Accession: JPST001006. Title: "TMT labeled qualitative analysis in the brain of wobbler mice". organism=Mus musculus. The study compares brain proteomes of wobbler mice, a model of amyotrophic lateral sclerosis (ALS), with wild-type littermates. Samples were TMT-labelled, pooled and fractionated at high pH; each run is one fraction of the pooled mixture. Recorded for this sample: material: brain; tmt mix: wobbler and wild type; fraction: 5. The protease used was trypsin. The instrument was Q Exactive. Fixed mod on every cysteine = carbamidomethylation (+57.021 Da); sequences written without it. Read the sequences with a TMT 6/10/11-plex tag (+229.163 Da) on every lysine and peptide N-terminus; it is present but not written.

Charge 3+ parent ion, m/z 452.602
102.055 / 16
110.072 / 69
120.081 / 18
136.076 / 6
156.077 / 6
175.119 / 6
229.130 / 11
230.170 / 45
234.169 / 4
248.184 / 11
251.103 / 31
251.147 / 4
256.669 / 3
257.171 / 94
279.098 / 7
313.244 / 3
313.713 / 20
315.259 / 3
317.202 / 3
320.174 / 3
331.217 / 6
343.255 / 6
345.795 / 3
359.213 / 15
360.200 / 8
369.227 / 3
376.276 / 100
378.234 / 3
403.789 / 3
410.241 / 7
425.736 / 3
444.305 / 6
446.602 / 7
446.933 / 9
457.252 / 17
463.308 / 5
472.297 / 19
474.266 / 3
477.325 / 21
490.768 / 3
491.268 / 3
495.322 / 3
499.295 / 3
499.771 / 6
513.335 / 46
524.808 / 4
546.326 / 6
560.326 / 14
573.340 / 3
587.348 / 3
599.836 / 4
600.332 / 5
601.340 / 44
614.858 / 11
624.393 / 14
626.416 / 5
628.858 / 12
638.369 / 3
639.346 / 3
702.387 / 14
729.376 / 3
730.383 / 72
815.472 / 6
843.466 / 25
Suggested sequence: EIEELHK (medium) or LEEELHK (very low)
Observed mass: 1354.784 Da
Fragment matches for the first candidate: 376.276: y1, 257.171: y2 2+, 730.383: b4, 110.072: imm. H, 513.335: y2, 230.170: tag ion, 601.340: b3, 843.466: b5, 313.713: y3 2+, 472.297: b2, 102.055: imm. E, 359.213: b1, 702.387: a4, 446.933: precursor-H2O 3+ isotope, 446.602: precursor-H2O 3+, 331.217: a1, 815.472: a5, 444.305: a2, 626.416: y3, 499.295: y6 2+, 491.268: b6 2+ isotope, 369.227: y4-H2O 2+, 573.340: a3, 490.768: b6 2+, 495.322: y2-H2O, 378.234: y4 2+